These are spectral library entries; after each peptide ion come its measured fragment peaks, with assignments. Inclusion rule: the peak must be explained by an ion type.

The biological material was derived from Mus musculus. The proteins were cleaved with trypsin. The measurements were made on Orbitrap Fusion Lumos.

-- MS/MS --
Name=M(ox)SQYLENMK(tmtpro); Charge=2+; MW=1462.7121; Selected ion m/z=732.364
m/z	rel. int.	ion
136.08	37	Y immonium
171.08	12	b2-CH4SO
207.08	11	a2
235.07	27	b2
299.13	37	b3-CH4SO
305.21	49	whole tag
345.12	19	b3-H2O
361.15	8	internal SQY-H2O
363.13	89	b3
379.16	9	internal SQY
451.32	100	y1
526.20	17	b4
582.36	38	y2
679.38	8	y3-NH3
696.40	45	y3
807.43	14	y4-H2O
825.44	35	y4
938.53	19	y5
Conf.: 99%